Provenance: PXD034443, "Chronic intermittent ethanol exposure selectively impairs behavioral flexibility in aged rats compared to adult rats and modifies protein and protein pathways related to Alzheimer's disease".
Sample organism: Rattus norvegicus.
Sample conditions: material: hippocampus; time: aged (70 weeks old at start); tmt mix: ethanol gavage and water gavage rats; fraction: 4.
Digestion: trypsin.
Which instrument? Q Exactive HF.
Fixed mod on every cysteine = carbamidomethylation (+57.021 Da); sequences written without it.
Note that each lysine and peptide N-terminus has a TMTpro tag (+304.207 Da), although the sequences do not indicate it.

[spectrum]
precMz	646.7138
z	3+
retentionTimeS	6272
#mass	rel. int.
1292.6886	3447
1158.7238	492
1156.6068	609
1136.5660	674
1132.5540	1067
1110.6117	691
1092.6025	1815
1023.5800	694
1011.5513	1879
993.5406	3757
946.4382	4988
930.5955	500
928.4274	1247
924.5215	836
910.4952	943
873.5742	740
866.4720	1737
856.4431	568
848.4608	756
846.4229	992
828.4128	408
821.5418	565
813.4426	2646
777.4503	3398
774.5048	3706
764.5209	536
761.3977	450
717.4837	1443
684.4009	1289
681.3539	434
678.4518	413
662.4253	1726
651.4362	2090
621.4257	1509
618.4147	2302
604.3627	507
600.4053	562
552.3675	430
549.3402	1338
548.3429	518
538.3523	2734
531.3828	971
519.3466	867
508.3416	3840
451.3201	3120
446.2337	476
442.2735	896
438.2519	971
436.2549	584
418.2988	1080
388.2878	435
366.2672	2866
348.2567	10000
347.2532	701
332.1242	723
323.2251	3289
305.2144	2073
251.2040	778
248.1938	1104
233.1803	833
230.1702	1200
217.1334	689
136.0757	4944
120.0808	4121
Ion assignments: [(136.0757, "Y immonium"), (120.0808, "F immonium"), (993.5406, "b6-H2O"), (777.4503, "b4"), (451.3201, "y1"), (538.3523, "y2"), (651.4362, "y3"), (305.2144, "tag ion"), (1011.5513, "b6"), (662.4253, "b3"), (549.3402, "b2"), (924.5215, "b5"), (1156.6068, "b7-H2O"), (436.2549, "b1"), (764.5209, "y4")]
Rank 1: MLIDFSYLLSK (prob. 99%)
Monoisotopic mass: 1937.1193 Da | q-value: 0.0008 | Order not fixed by the main ion series: none